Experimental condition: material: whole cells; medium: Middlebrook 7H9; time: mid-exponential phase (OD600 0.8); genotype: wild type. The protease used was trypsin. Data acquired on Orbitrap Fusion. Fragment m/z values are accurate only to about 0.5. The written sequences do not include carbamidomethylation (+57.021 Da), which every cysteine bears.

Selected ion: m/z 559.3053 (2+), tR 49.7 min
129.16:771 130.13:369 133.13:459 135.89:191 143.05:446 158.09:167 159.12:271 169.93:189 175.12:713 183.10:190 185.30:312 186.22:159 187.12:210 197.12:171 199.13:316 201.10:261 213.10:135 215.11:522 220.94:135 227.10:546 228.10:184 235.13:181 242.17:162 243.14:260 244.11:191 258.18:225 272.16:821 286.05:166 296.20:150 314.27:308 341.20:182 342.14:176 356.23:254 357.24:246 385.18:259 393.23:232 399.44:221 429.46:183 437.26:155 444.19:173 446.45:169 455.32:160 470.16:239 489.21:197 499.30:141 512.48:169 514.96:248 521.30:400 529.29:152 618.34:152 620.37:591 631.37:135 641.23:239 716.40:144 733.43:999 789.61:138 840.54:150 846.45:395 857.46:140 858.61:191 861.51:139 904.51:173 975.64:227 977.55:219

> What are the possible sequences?
AAEILVQMSR
Probability correct: 99%
Other candidates: none

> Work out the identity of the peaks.
143.05 b_2, 158.09 y_1-NH3, 175.12 y_1, 272.16 b_3, 385.18 b_4, 393.23 y_3, 521.30 y_4, 620.37 y_5, 716.40 y_6-NH3, 733.43 y_6, 846.45 y_7, 975.64 y_8

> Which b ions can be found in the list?
b2, b3 and b4.

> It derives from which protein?
Short-chain dehydrogenase/reductase SDR (MSMEI_3216, I7GAX5), residues 227 to 236.